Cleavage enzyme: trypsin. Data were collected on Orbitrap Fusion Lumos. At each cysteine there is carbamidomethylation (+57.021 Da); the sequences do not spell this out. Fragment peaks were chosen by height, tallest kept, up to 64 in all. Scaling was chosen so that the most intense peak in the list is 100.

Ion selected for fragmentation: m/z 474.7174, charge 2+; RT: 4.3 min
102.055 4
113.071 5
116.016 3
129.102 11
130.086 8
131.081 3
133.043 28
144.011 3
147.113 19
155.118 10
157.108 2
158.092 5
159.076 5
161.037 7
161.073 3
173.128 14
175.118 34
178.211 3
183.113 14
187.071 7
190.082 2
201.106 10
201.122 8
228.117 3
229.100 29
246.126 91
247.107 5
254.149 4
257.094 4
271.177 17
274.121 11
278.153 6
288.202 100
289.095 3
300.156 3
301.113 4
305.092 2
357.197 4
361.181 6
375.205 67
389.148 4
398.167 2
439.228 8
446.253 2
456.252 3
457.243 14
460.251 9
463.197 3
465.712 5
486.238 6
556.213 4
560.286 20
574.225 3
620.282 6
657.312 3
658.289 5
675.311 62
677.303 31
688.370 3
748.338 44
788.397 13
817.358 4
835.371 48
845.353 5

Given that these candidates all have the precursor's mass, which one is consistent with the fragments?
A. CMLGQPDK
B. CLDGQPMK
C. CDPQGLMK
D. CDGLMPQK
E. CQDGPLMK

B
Counting the matched b and y ions gives 2 for A, 9 for B, 3 for C, 2 for D and 4 for E.

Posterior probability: 0.99
Ion assignments:
| m/z | ion |
|---|---|
| 147.113 | y1 |
| 278.153 | y2 |
| 375.205 | y3 |
| 560.286 | y5 |
| 675.311 | y6 |
| 788.397 | y7 |
| 274.121 | b2 |
| 389.148 | b3 |
| 574.225 | b5 |
| 129.102 | y1-H2O |
| 130.086 | y1-NH3 |
| 357.197 | y3-H2O |
| 486.238 | y4-NH3 |
| 658.289 | y6-NH3 |
| 556.213 | b5-H2O |
| 133.043 | a1 |
| 246.126 | a2 |
| 465.712 | precursor-H2O++ |
| 201.106 | PM-CO internal |
| 229.100 | PM internal |
| 301.113 | DGQ internal |
| 398.167 | DGQP internal |